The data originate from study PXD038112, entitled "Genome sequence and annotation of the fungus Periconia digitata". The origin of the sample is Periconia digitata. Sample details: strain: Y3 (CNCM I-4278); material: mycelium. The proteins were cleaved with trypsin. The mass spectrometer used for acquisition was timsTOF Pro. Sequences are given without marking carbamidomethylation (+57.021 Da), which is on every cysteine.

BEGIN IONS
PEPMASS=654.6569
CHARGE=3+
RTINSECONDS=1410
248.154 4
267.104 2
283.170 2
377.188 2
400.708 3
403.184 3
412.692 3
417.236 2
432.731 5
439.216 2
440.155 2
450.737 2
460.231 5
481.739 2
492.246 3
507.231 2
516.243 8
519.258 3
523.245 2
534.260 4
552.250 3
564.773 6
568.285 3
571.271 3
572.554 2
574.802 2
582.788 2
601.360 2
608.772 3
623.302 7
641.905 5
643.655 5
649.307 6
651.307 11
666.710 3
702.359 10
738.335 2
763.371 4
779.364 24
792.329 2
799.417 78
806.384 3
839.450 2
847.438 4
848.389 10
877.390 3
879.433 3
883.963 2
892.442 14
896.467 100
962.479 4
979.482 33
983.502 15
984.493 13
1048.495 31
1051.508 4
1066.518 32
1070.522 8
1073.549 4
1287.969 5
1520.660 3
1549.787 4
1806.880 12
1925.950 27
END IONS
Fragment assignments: y4 (460.23), y6 +IE (702.36), y7 +P (799.42), y8 +P (896.47), y9 +S (983.50), y9(2+) (492.25), y10 +S (1070.52), b5 (552.25), b6 +V (651.31), b7 +Q (779.36), b8 +I (892.44), b9 +S (979.48), b10 +S (1066.52), y5-H2O (571.27), y8-NH3 (879.43), b9-NH3(2+) (481.74), b10-H2O (1048.50)
Candidate: GVEEHVQISSPPIEPDTK
Chance of being right: 99%
Molecular formula: C85H136N22O31
Cleavages seen: 9 of 17
Protein: Uncharacterized protein (PDIGIT_LOCUS8735, A0A9W4UGP6)
Taxon: Periconia digitata
Neutral mass: 1960.949 Da